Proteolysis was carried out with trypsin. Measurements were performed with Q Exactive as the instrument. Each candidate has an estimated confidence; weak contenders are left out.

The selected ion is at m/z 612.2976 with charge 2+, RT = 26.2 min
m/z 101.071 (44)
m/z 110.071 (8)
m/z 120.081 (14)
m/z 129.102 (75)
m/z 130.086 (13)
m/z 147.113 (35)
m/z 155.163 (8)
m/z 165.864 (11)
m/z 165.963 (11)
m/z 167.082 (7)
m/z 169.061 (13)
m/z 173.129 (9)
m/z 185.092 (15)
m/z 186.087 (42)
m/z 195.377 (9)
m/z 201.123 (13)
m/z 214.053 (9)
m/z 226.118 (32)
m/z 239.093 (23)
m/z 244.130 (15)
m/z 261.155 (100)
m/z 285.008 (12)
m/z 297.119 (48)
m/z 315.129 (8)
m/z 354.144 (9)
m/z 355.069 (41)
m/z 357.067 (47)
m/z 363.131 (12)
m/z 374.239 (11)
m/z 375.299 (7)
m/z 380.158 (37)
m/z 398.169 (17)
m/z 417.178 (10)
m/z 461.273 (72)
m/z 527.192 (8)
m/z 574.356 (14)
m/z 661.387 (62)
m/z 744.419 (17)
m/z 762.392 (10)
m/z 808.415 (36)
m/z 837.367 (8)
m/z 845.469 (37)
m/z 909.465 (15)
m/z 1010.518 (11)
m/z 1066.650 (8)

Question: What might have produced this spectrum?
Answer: EGQTM[Oxidation]SLSINK - 0.99

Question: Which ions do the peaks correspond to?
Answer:
mz,ion
261.155,y2
129.102,y1-H2O
461.273,y4
661.387,y6
297.119,b3-H2O
101.071,immonium Q
186.087,int(GQ)
845.469,y8-CH4SO
808.415,y7
147.113,y1
744.419,y7-CH4SO
398.169,b4-H2O
909.465,y8
244.130,y2-NH3
574.356,y5
201.123,int(SL)
130.086,y1-NH3
169.061,b2-H2O
374.239,y3
173.129,int(SL-CO)
315.129,b3

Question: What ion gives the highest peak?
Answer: At m/z 261.155: y2, corresponding to the last 2 residues (NK), charge 1+.

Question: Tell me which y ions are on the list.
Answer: y1, y2, y3, y4, y5, y6, y7 and y8.